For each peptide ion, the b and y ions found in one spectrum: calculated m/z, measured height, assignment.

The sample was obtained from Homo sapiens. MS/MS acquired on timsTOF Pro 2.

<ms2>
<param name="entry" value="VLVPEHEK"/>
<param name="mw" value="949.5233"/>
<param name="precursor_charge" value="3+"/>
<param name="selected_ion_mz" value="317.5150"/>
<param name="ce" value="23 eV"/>
<msms>
<Peak MZ="276.155" int="55" assignment="y2"/>
<Peak MZ="320.158" int="59" assignment="y5++"/>
<Peak MZ="413.214" int="27" assignment="y3"/>
<Peak MZ="542.257" int="31" assignment="y4"/>
<Peak MZ="639.310" int="100" assignment="y5"/>
<Peak MZ="738.378" int="13" assignment="y6"/>
</msms>
</ms2>

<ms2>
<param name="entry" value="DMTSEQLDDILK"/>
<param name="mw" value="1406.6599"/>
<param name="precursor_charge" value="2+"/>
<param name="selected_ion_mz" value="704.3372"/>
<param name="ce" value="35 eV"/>
<msms>
<Peak MZ="247.075" int="48" assignment="b2"/>
<Peak MZ="260.197" int="48" assignment="y2"/>
<Peak MZ="348.122" int="30" assignment="b3"/>
<Peak MZ="373.281" int="35" assignment="y3"/>
<Peak MZ="435.154" int="39" assignment="b4"/>
<Peak MZ="488.308" int="53" assignment="y4"/>
<Peak MZ="564.197" int="24" assignment="b5"/>
<Peak MZ="603.335" int="58" assignment="y5"/>
<Peak MZ="692.256" int="9" assignment="b6"/>
<Peak MZ="716.419" int="41" assignment="y6"/>
<Peak MZ="805.340" int="9" assignment="b7"/>
<Peak MZ="844.477" int="100" assignment="y7"/>
<Peak MZ="973.520" int="41" assignment="y8"/>
<Peak MZ="1035.394" int="25" assignment="b9"/>
<Peak MZ="1060.552" int="60" assignment="y9"/>
<Peak MZ="1161.600" int="18" assignment="y10"/>
</msms>
</ms2>

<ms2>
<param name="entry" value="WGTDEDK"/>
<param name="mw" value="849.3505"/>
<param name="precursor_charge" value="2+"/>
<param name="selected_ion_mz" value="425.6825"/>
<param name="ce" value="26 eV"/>
<msms>
<Peak MZ="262.140" int="84" assignment="y2"/>
<Peak MZ="391.182" int="79" assignment="y3"/>
<Peak MZ="506.209" int="79" assignment="y4"/>
<Peak MZ="589.225" int="72" assignment="b5"/>
<Peak MZ="607.257" int="75" assignment="y5"/>
<Peak MZ="664.278" int="100" assignment="y6"/>
</msms>
</ms2>

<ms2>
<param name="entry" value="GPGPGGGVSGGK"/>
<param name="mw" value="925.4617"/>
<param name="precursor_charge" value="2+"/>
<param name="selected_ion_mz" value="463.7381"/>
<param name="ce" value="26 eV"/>
<msms>
<Peak MZ="366.177" int="100" assignment="b5"/>
<Peak MZ="423.199" int="67" assignment="b6"/>
<Peak MZ="447.256" int="39" assignment="y5"/>
<Peak MZ="504.278" int="68" assignment="y6"/>
<Peak MZ="561.299" int="89" assignment="y7"/>
<Peak MZ="618.321" int="58" assignment="y8"/>
<Peak MZ="715.373" int="39" assignment="y9"/>
<Peak MZ="772.395" int="46" assignment="y10"/>
</msms>
</ms2>

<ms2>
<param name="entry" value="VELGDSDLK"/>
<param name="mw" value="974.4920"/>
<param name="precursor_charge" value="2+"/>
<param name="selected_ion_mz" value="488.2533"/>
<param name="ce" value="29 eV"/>
<msms>
<Peak MZ="229.118" int="9" assignment="b2"/>
<Peak MZ="260.197" int="51" assignment="y2"/>
<Peak MZ="375.224" int="31" assignment="y3"/>
<Peak MZ="462.256" int="34" assignment="y4"/>
<Peak MZ="577.283" int="29" assignment="y5"/>
<Peak MZ="601.283" int="29" assignment="b6"/>
<Peak MZ="634.304" int="31" assignment="y6"/>
<Peak MZ="747.388" int="100" assignment="y7"/>
<Peak MZ="876.431" int="28" assignment="y8"/>
</msms>
</ms2>

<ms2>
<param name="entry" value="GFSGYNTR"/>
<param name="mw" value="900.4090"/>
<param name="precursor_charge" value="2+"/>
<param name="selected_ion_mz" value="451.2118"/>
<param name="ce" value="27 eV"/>
<msms>
<Peak MZ="276.167" int="11" assignment="y2"/>
<Peak MZ="292.129" int="9" assignment="b3"/>
<Peak MZ="390.210" int="10" assignment="y3"/>
<Peak MZ="553.273" int="10" assignment="y4"/>
<Peak MZ="610.294" int="39" assignment="y5"/>
<Peak MZ="697.326" int="100" assignment="y6"/>
</msms>
</ms2>

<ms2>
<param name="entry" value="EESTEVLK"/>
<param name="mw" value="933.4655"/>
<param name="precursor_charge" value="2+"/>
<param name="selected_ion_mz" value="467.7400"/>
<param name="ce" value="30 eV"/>
<msms>
<Peak MZ="260.197" int="16" assignment="y2"/>
<Peak MZ="359.265" int="18" assignment="y3"/>
<Peak MZ="447.172" int="19" assignment="b4"/>
<Peak MZ="488.308" int="41" assignment="y4"/>
<Peak MZ="576.215" int="13" assignment="b5"/>
<Peak MZ="589.356" int="35" assignment="y5"/>
<Peak MZ="675.283" int="7" assignment="b6"/>
<Peak MZ="676.388" int="100" assignment="y6"/>
<Peak MZ="805.430" int="29" assignment="y7"/>
</msms>
</ms2>

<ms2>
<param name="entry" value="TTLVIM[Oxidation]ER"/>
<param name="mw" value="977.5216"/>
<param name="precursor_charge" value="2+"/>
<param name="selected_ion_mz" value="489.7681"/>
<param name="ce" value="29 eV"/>
<msms>
<Peak MZ="304.162" int="67" assignment="y2"/>
<Peak MZ="316.187" int="54" assignment="b3"/>
<Peak MZ="415.255" int="65" assignment="b4"/>
<Peak MZ="451.197" int="21" assignment="y3"/>
<Peak MZ="564.281" int="100" assignment="y4"/>
<Peak MZ="663.349" int="94" assignment="y5"/>
<Peak MZ="776.433" int="89" assignment="y6"/>
</msms>
</ms2>

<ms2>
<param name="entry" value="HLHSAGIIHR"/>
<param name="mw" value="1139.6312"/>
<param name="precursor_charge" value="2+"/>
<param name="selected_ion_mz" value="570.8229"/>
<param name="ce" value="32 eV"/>
<msms>
<Peak MZ="388.209" int="57" assignment="b3"/>
<Peak MZ="538.346" int="100" assignment="y4"/>
<Peak MZ="546.278" int="17" assignment="b5"/>
<Peak MZ="595.367" int="36" assignment="y5"/>
<Peak MZ="666.405" int="19" assignment="y6"/>
<Peak MZ="753.437" int="30" assignment="y7"/>
<Peak MZ="890.495" int="76" assignment="y8"/>
<Peak MZ="1003.580" int="16" assignment="y9"/>
</msms>
</ms2>

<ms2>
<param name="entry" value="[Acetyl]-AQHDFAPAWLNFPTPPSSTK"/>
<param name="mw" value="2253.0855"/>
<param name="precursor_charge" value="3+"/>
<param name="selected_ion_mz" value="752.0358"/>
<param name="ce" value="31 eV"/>
<msms>
<Peak MZ="308.669" int="89" assignment="y6++"/>
<Peak MZ="405.182" int="77" assignment="b7++"/>
<Peak MZ="407.719" int="100" assignment="y8++"/>
<Peak MZ="440.701" int="70" assignment="b8++"/>
<Peak MZ="481.253" int="70" assignment="y9++"/>
<Peak MZ="519.277" int="53" assignment="y5"/>
<Peak MZ="533.741" int="88" assignment="b9++"/>
<Peak MZ="590.283" int="47" assignment="b10++"/>
<Peak MZ="616.330" int="34" assignment="y6"/>
<Peak MZ="641.268" int="17" assignment="b5"/>
<Peak MZ="647.304" int="84" assignment="b11++"/>
<Peak MZ="712.305" int="17" assignment="b6"/>
<Peak MZ="717.378" int="75" assignment="y7"/>
<Peak MZ="720.838" int="16" assignment="b12++"/>
<Peak MZ="771.901" int="77" assignment="y14++"/>
<Peak MZ="807.420" int="78" assignment="y15++"/>
<Peak MZ="814.430" int="38" assignment="y8"/>
<Peak MZ="880.395" int="39" assignment="b8"/>
<Peak MZ="1003.973" int="58" assignment="b18++"/>
<Peak MZ="1066.474" int="61" assignment="b9"/>
<Peak MZ="1075.542" int="16" assignment="y10"/>
</msms>
</ms2>

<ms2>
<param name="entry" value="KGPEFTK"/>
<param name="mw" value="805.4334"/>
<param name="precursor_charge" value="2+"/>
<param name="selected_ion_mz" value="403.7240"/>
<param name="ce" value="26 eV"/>
<msms>
<Peak MZ="248.160" int="68" assignment="y2"/>
<Peak MZ="395.229" int="39" assignment="y3"/>
<Peak MZ="412.219" int="41" assignment="b4"/>
<Peak MZ="524.271" int="84" assignment="y4"/>
<Peak MZ="559.287" int="100" assignment="b5"/>
<Peak MZ="621.324" int="39" assignment="y5"/>
<Peak MZ="660.335" int="89" assignment="b6"/>
<Peak MZ="678.346" int="68" assignment="y6"/>
</msms>
</ms2>

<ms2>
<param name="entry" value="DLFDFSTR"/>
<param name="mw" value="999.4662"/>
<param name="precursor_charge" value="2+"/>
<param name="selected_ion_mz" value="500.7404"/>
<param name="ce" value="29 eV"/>
<msms>
<Peak MZ="229.118" int="11" assignment="b2"/>
<Peak MZ="276.167" int="5" assignment="y2"/>
<Peak MZ="363.199" int="11" assignment="y3"/>
<Peak MZ="376.187" int="7" assignment="b3"/>
<Peak MZ="491.214" int="2" assignment="b4"/>
<Peak MZ="510.267" int="69" assignment="y4"/>
<Peak MZ="625.294" int="100" assignment="y5"/>
<Peak MZ="772.362" int="100" assignment="y6"/>
<Peak MZ="885.446" int="6" assignment="y7"/>
</msms>
</ms2>

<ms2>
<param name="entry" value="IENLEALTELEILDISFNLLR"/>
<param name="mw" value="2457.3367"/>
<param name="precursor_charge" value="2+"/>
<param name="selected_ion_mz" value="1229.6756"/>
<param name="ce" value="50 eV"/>
<msms>
<Peak MZ="288.203" int="44" assignment="y2"/>
<Peak MZ="357.177" int="76" assignment="b3"/>
<Peak MZ="401.287" int="100" assignment="y3"/>
<Peak MZ="470.261" int="69" assignment="b4"/>
<Peak MZ="599.304" int="65" assignment="b5"/>
<Peak MZ="662.398" int="18" assignment="y5"/>
<Peak MZ="670.341" int="64" assignment="b6"/>
<Peak MZ="749.430" int="22" assignment="y6"/>
<Peak MZ="783.425" int="18" assignment="b7"/>
<Peak MZ="977.541" int="24" assignment="y8"/>
<Peak MZ="1013.515" int="64" assignment="b9"/>
<Peak MZ="1090.625" int="27" assignment="y9"/>
<Peak MZ="1126.599" int="27" assignment="b10"/>
</msms>
</ms2>

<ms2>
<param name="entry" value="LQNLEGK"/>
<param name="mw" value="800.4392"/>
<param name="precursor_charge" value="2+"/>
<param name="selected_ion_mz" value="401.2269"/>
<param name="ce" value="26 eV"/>
<msms>
<Peak MZ="333.177" int="66" assignment="y3"/>
<Peak MZ="356.193" int="40" assignment="b3"/>
<Peak MZ="446.261" int="85" assignment="y4"/>
<Peak MZ="560.304" int="66" assignment="y5"/>
<Peak MZ="688.362" int="100" assignment="y6"/>
</msms>
</ms2>